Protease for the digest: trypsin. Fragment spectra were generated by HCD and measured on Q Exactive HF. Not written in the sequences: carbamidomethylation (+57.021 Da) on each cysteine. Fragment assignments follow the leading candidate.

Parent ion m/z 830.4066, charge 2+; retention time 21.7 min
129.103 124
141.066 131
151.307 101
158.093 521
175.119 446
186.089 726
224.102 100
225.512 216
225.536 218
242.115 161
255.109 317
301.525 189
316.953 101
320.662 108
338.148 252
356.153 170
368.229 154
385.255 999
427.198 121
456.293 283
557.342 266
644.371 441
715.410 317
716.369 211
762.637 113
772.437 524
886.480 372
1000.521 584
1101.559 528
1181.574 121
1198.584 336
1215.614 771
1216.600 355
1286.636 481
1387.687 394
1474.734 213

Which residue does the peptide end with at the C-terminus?
R = arginine.

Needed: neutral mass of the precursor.
In daltons, 1658.799, from (m/z − 1.00728) × 2.

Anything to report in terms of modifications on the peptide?
No.

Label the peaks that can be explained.
175.119: y1+, 385.255: y3+, 456.293: y4+, 557.342: y5+, 644.371: y6+, 715.410: y7+, 772.437: y8+, 886.480: y9+, 1000.521: y10+, 1101.559: y11+, 1215.614: y12+, 1286.636: y13+, 1387.687: y14+, 1474.734: y15+, 186.089: b2+, 368.229: y3-NH3+, 1198.584: y12-NH3+, 255.109: b3-H2O+, 356.153: b4-H2O+, 427.198: b5-H2O+, 158.093: a2+

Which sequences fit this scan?
NASTANTNNGASTAPLR
P(correct): 99%
Also possible: none in contention

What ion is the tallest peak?
At m/z 385.255 the ion is y3+, which denotes the last 3 residues (PLR), charge 1+.

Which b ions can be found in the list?
b2.

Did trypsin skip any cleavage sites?
No missed cleavages.

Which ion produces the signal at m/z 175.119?
m/z 175.119 represents y1+, namely the last residue (R), charge 1+.